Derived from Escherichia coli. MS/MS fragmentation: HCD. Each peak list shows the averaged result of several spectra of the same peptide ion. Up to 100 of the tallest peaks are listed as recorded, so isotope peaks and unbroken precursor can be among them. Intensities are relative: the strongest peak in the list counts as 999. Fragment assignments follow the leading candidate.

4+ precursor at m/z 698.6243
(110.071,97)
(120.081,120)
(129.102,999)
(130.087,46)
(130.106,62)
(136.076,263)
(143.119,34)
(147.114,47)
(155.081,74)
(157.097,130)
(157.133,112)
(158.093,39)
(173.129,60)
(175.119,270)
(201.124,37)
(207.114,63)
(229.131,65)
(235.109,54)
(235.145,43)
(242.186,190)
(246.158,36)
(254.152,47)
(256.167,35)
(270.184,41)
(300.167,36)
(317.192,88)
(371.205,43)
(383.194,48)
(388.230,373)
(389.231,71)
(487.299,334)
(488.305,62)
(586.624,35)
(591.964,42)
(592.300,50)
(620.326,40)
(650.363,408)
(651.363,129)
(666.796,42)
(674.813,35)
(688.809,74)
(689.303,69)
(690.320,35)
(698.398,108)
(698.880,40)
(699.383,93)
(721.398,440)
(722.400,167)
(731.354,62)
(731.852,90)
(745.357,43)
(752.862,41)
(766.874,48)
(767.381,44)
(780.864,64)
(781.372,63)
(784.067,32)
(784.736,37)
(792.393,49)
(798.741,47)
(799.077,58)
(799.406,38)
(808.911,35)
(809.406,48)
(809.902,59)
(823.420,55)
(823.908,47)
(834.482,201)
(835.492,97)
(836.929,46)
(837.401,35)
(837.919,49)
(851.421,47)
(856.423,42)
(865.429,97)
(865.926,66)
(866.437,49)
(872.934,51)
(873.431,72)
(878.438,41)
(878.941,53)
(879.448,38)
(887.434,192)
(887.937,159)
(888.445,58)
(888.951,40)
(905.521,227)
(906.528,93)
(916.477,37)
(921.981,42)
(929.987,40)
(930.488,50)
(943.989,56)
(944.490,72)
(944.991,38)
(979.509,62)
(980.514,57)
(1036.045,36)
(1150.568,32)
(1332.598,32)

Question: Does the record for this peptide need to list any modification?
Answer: Yes. Present: a potassium ion in place of a proton on E11.

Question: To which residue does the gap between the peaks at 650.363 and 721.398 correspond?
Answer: The interval measures 71.035 and matches alanine (A), residue mass 71.037.

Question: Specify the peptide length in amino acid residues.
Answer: It contains 28 residues.

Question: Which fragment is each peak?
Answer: 175.119 [y1]; 246.158 [y2]; 317.192 [y3]; 388.230 [y4]; 487.299 [y5]; 650.363 [y6]; 721.398 [y7]; 834.482 [y8]; 905.521 [y9]; 157.097 [b2]; 270.184 [b3]; 887.434 [b18^2+]; 943.989 [b19^2+]; 979.509 [b20^2+]; 1036.045 [b21^2+]; 158.093 [y1-NH3]; 229.131 [y2-NH3]; 300.167 [y3-NH3]; 371.205 [y4-NH3]; 620.326 [b12-NH3^2+]; 878.438 [b18-H2O^2+]; 129.102 [a2]; 242.186 [a3]; 155.081 [int. PG]; 207.114 [int. AY-CO]; 235.109 [int. AY]; 254.152 [int. PGV]; 256.167 [int. ALA]; 383.194 [int. PGVE]; 136.076 [Imm-Y]; 130.106 [a2 iso1]; 389.231 [y4 iso1]; 488.305 [y5 iso1]; 651.363 [y6 iso1]; 722.400 [y7 iso1]; 835.492 [y8 iso1]; 878.941 [b18-H2O^2+ iso1]; 879.448 [b18-H2O^2+ iso2]; 887.937 [b18^2+ iso1]; 888.445 [b18^2+ iso2]; 888.951 [b18^2+ iso3]; 906.528 [y9 iso1]; 944.490 [b19^2+ iso1]; 944.991 [b19^2+ iso2]

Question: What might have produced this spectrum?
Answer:
  GVLKPGVELVEPTSGNTGIALAYVAAAR with a potassium ion in place of a proton (+37.956 Da) (unlocalised): high, 99%